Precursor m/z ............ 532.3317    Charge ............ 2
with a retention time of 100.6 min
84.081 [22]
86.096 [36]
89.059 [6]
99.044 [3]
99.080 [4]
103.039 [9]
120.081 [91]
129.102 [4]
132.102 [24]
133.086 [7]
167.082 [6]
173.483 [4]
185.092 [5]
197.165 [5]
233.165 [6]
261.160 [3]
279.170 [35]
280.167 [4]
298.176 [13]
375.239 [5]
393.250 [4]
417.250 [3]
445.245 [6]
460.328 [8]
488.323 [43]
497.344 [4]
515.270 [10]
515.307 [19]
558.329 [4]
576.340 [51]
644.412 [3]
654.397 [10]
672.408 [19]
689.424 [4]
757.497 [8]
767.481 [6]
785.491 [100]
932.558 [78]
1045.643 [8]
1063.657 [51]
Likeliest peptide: KVFIPSLFL
How sure: confident, 99%
Calculated monoisotopic mass: 1062.6478 Da
Precursor mass error: +1.0 ppm
Share of listed intensity explained: 87%
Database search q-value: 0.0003
Protein match: BCL2/adenovirus E1B 19 kDa protein-interacting protein 3-like (BNIP3L, O60238)
Position in protein: 187-195
Precursor neutral mass: 1062.649 Da
Fragment assignments: 84.081 -> immonium K-NH3; 86.096 -> immonium L/I; 120.081 -> immonium F; 132.102 -> y1; 167.082 -> PS-H2O internal; 185.092 -> PS internal; 261.160 -> y2-H2O; 279.170 -> y2; 280.167 -> IPS-H2O internal; 298.176 -> IPS internal; 375.239 -> b3; 393.250 -> b7^2+; 445.245 -> FIPS internal; 460.328 -> a4; 488.323 -> b4; 558.329 -> y5-H2O; 576.340 -> y5; 644.412 -> a6; 654.397 -> b6-H2O; 672.408 -> b6; 689.424 -> y6; 757.497 -> a7; 767.481 -> b7-H2O; 785.491 -> b7; 932.558 -> b8; 1063.657 -> parent

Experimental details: The sample comes from Homo sapiens. Sample details: run type: fraction series; strain: SK-N-MC expressing HLA-A*02:01; material: cells; health: Ewing sarcoma; treatment: untreated; extract: HLA class I peptides (bb7.2 immunoprecipitation); fraction: 10. A protease was not used on the sample before the peptides were measured. For these measurements the instrument was Orbitrap Fusion.